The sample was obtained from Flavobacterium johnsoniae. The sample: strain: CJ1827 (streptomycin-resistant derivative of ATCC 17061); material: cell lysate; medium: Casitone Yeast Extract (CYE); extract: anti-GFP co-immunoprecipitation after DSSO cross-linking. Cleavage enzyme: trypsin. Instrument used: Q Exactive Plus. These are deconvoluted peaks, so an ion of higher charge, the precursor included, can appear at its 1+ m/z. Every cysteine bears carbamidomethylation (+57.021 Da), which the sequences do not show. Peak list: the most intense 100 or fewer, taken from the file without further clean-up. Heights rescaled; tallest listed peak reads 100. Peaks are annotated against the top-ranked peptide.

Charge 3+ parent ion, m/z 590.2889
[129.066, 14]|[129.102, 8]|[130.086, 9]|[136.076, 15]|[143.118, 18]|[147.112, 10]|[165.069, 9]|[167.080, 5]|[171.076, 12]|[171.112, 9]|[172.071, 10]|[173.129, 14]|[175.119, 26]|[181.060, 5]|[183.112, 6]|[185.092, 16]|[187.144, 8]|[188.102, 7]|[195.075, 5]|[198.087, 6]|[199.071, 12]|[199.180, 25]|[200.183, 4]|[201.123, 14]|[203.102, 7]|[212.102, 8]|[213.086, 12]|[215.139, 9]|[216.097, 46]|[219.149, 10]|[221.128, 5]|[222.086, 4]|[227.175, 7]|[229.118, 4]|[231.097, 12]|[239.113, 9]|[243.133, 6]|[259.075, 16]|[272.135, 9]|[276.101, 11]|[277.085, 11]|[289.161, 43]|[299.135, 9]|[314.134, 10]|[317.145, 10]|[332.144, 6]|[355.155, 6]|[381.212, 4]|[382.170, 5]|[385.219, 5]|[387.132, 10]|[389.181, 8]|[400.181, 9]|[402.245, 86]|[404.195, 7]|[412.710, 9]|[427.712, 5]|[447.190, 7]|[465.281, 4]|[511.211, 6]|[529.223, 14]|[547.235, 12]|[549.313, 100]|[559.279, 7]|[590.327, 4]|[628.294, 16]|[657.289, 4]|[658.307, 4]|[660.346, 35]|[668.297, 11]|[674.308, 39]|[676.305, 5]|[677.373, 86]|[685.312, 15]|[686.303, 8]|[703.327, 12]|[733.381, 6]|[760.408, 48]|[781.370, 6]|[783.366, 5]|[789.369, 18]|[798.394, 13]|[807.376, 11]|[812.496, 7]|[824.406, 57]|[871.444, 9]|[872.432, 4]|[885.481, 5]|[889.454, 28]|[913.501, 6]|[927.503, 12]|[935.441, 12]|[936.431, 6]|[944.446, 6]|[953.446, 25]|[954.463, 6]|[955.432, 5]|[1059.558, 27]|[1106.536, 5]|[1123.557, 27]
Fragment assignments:
175.119 y1 +R
289.161 y2 +N
402.245 y3 +L
549.313 y4 +F
677.373 y5 +Q
824.406 y6 +M(ox)
412.710 y6++
953.446 y7 +E
1123.557 y9 +GL
216.097 b2 +TN
317.145 b3 +T
547.235 b5 +TE
703.327 b7 +VG
272.135 y2-NH3
385.219 y3-NH3
660.346 y5-NH3
760.408 y6-CH4SO
807.376 y6-NH3
404.195 y6-NH3++
889.454 y7-CH4SO
935.441 y7-H2O
936.431 y7-NH3
1059.558 y9-CH4SO
1106.536 y9-NH3
198.087 b2-H2O
199.071 b2-NH3
299.135 b3-H2O
400.181 b4-H2O
529.223 b5-H2O
628.294 b6-H2O
685.312 b7-H2O
686.303 b7-NH3
798.394 b8-H2O
188.102 a2
143.118 int. GL-CO
171.112 int. GL
185.092 int. TT-H2O
201.123 int. EV-CO
203.102 int. TT
213.086 int. TE-H2O
215.139 int. LE-CO
229.118 int. EV
231.097 int. TE
243.133 int. LE
259.075 int. EM(ox)-H2O
276.101 int. M(ox)Q
277.085 int. EM(ox)
314.134 int. TTE-H2O
332.144 int. TTE
447.190 int. GLEM(ox)
Sequence: TNTTEVGLEM(ox)QFLNR 0.99
Formula: C74H121N21O27S | Calculated mass: 1767.8461 Da | Error: -0.7 ppm | Bonds covered: 12 of 14 | Observed mass: 1767.845 Da | Order not fixed by the main ion series: T1-N2, T4-E5